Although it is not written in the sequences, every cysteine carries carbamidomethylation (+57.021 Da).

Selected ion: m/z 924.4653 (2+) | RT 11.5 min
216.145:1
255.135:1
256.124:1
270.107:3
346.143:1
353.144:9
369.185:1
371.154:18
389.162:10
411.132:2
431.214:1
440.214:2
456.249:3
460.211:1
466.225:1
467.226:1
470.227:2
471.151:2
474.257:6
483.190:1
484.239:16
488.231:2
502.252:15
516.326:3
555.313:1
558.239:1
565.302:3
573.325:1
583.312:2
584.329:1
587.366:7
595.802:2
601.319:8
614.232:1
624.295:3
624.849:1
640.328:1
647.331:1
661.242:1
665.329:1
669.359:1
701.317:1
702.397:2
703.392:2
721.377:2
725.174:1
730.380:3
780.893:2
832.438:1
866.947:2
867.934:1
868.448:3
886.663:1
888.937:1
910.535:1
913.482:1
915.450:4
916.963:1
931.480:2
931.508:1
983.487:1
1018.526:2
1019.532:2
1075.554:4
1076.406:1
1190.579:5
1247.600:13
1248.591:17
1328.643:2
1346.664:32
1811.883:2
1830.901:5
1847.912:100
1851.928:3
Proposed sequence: DATTIVGDGSTQDAVNKR
Confidence: 0.99
Lower-ranked matches: none close
Modified residues: none | Molecular formula: C74H126N24O31 | Calculated mass: 1846.9021 Da | Error: +7.6 ppm | Matched intensity: 75% | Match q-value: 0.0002 | Neutral mass: 1846.916 Da
Interpreted peaks:
y(4): 516.326
y(5): 587.366
y(6): 702.397
y(8): 931.508
y(9): 1018.526
y(10): 1075.554
y(11): 1190.579
y(11) 2+: 595.802
y(12): 1247.600
y(12) 2+: 624.295
y(13): 1346.664
y(14) 2+: 730.380
y(15) 2+: 780.893
y(17) 2+: 866.947
b(4): 389.162
b(5): 502.252
b(6): 601.319
y(8)-H2O: 913.482
y(13)-H2O: 1328.643
y(13)-NH3 2+: 665.329
y(14)-H2O 2+: 721.377
b(3)-H2O: 270.107
b(4)-H2O: 371.154
b(5)-H2O: 484.239
b(6)-H2O: 583.312
b(7)-H2O: 640.328
a(5): 474.257
a(6): 573.325
parent-H2O 2+: 915.450
parent: 1847.912
y(9) iso1: 1019.532

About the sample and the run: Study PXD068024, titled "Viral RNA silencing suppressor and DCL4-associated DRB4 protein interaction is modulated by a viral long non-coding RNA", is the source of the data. The sample derives from Nicotiana benthamiana. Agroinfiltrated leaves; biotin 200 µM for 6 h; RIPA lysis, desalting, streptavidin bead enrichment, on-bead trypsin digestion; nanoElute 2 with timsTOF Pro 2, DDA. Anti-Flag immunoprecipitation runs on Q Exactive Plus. Cleaved with trypsin.